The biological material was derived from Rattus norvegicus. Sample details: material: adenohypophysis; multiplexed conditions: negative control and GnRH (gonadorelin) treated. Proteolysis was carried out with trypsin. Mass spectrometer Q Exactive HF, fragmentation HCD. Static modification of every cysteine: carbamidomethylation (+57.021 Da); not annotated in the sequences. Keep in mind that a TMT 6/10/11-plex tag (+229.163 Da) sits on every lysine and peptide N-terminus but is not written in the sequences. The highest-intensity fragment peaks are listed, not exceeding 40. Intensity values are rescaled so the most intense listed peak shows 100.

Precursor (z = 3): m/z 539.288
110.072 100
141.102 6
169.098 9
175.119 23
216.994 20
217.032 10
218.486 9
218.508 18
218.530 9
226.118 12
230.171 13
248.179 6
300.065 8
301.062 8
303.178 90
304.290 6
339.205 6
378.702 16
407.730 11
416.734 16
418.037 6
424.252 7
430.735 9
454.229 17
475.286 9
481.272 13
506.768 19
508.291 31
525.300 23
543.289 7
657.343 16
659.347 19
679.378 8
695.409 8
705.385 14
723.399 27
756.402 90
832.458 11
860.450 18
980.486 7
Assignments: 175.119 [y1 +R] | 303.178 [y2 +Q] | 659.347 [y6] | 756.402 [y7 +P] | 378.702 [y7++] | 424.252 [b2 +GH] | 525.300 [b3 +T] | 723.399 [b5 +PT] | 860.450 [b6 +H] | 430.735 [b6++] | 543.289 [b9++ +PGA] | 657.343 [b11++ +LN[Deamidated]] | 705.385 [b5-H2O] | 695.409 [a5] | 832.458 [a6] | 226.118 [internal PGA] | 339.205 [internal PGAL] | 454.229 [internal PGALN[Deamidated]] | 110.072 [imm. H] | 230.171 [cleaved tag]
Plausible peptides:
1) GHTPTHPGALN[Deamidated]QR [near certain, 99%]
Elemental formula: C66[13C]4H111N22[15N]O21
Cleavages seen: 8 of 12
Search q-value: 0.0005
From protein: Heparan sulfate proteoglycan 2 (Hspg2, F1LTJ5)